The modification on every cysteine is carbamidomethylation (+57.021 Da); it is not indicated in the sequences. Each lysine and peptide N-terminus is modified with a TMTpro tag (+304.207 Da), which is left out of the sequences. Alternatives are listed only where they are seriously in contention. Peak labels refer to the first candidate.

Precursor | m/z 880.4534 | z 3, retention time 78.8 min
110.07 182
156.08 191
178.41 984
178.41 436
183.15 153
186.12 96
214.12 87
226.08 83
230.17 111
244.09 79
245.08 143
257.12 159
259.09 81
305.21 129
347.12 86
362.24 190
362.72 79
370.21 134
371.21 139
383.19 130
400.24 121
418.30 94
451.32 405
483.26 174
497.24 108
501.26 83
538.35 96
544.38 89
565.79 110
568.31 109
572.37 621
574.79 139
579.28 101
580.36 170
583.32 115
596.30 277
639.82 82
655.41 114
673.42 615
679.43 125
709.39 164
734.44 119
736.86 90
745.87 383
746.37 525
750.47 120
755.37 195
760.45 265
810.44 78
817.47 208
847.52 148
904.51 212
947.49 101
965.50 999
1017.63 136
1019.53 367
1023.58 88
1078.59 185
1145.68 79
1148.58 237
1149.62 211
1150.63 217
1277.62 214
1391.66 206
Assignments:
m/z 156.08: y1
m/z 257.12: y2
m/z 370.21: y3
m/z 583.32: y5
m/z 755.37: y7
m/z 965.50: y9
m/z 483.26: y9++
m/z 1078.59: y10
m/z 1149.62: y11
m/z 362.24: b1
m/z 572.37: b3
m/z 673.42: b4
m/z 760.45: b5
m/z 817.47: b6
m/z 904.51: b7
m/z 1019.53: b8
m/z 1148.58: b9
m/z 1277.62: b10
m/z 1391.66: b11
m/z 947.49: y9-H2O
m/z 655.41: b4-H2O
m/z 544.38: a3
m/z 186.12: internal NV-CO
m/z 214.12: internal NV
m/z 226.08: internal EN-H2O
m/z 244.09: internal EN
m/z 245.08: internal DE
m/z 259.09: internal EE
m/z 347.12: internal SGSD
m/z 383.19: internal PLGD
m/z 497.24: internal PLGDN
m/z 596.30: internal PLGDNV
m/z 110.07: immonium H
m/z 305.21: intact tag
m/z 1150.63: y11 isotope
Peptide matches:
1. GPLTSGSDEENVALPLGDNVLTH, 0.99
Formula: C107[13C]7H184N28[15N]2O41 | Mass error: -1.0 ppm | Intensity explained: 58% | Backbone bonds with an ion: 18 of 22 | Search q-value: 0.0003 | Source protein: Cytoplasmic dynein 1 light intermediate chain 2 (DYNC1LI2, O43237) | Measured neutral mass: 2638.338 Da | Order not fixed by the main ion series: P2-L3, P15-L16, G17-D18, N19-V20

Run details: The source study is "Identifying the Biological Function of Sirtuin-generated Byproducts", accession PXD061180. Species sampled: Homo sapiens. The sample: strain: HCT116; material: cell lysate; extract: soluble fraction after 48-58 °C heat gradient; multiplexed treatments: water control, O-acetyl-ADP-ribose, ADP-ribose, nicotinamide, NAD, AMP (1 mM each). The enzyme used for digestion was trypsin. Fragmentation: HCD; instrument: Orbitrap Fusion Lumos.